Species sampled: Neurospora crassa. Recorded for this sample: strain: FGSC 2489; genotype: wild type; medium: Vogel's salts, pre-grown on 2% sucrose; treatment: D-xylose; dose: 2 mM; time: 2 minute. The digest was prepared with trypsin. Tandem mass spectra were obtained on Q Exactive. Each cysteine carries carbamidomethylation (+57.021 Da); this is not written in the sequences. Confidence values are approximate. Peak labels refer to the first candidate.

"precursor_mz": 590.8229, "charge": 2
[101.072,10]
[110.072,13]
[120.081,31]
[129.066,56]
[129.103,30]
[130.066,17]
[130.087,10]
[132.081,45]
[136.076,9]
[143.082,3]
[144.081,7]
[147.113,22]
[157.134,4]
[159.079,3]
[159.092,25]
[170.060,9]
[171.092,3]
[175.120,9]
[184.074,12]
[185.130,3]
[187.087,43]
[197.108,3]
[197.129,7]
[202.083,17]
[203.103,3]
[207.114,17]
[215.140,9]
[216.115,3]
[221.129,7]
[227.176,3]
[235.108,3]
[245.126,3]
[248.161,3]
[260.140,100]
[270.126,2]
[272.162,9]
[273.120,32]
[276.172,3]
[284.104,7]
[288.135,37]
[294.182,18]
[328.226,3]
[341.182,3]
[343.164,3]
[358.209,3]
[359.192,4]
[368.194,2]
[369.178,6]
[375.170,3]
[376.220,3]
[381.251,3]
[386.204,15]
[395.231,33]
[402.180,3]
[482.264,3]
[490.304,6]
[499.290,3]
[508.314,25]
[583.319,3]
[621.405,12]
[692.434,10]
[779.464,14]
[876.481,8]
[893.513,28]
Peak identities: [(147.113, "y1 +K"), (294.182, "y2 +F"), (395.231, "y3 +T"), (508.314, "y4 +L"), (621.405, "y5 +I"), (692.434, "y6 +A"), (779.464, "y7 +S"), (893.513, "y8 +N"), (288.135, "b2 +TW"), (402.180, "b3 +N"), (129.103, "y1-H2O"), (130.087, "y1-NH3"), (276.172, "y2-H2O"), (490.304, "y4-H2O"), (876.481, "y8-NH3"), (270.126, "b2-H2O"), (260.140, "a2"), (157.134, "AI-CO internal"), (184.074, "NS-H2O internal"), (185.130, "AI internal"), (197.129, "LT-H2O internal"), (202.083, "NS internal"), (215.140, "LT internal"), (227.176, "IL internal"), (272.162, "SAI internal"), (273.120, "NSA internal"), (328.226, "ILT internal"), (386.204, "NSAI internal"), (120.081, "immonium F"), (159.092, "immonium W")]
Ranked matches:
1. TWNSAILTFK (0.99)
Elemental formula: C56H85N13O15
Calculated mass: 1179.6288 Da
Precursor error: +2.1 ppm
Matched intensity: 63%
Precursor neutral mass: 1179.631 Da